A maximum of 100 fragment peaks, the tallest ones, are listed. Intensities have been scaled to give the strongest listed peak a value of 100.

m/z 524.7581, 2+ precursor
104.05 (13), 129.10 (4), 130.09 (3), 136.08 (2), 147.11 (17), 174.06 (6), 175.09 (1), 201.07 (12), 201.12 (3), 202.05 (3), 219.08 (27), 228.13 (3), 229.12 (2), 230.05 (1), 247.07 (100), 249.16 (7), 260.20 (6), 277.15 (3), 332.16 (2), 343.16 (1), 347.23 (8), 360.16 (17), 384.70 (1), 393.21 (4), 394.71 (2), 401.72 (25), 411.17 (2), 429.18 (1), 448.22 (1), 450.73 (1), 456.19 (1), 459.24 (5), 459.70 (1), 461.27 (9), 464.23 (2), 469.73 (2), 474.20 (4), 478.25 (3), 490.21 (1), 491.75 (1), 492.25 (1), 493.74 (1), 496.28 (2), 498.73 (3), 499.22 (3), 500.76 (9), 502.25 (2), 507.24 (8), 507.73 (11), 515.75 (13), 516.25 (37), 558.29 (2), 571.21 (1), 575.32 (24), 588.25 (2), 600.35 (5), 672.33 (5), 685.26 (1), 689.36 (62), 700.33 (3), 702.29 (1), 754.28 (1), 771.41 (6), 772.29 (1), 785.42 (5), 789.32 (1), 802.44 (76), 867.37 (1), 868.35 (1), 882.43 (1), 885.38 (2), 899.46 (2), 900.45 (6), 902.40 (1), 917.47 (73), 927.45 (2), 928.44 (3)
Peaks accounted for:
104.05,imm M
129.10,y_1-18
130.09,y_1-17
147.11,y_1
201.12,internal-SL
219.08,a_2
228.13,internal-LN
229.12,internal-DL
247.07,b_2
260.20,y_2
332.16,a_3
343.16,internal-DLN
347.23,y_3
360.16,b_3
393.21,y_7-17^2
401.72,y_7^2
450.73,y_8-17^2
456.19,b_4-18
459.24,y_8^2
461.27,y_4
474.20,b_4
515.75,precursor-18^2
516.25,precursor-17^2
558.29,y_5-17
571.21,b_5-17
575.32,y_5
588.25,b_5
672.33,y_6-17
685.26,b_6-17
689.36,y_6
702.29,b_6
772.29,b_7-17
785.42,y_7-17
789.32,b_7
802.44,y_7
885.38,b_8-17
899.46,y_8-18
900.45,y_8-17
902.40,b_8
917.47,y_8
Putative peptide: MDLNNNSLK - firm, 99%
PTMs: none
Formula: C42H73N13O16S
Matched intensity: 83%
Residues whose order the peaks leave open: none

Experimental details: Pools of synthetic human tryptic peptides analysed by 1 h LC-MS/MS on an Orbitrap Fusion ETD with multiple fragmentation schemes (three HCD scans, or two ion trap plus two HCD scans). Method used for fragmentation: HCD. The peptides are synthetic standards.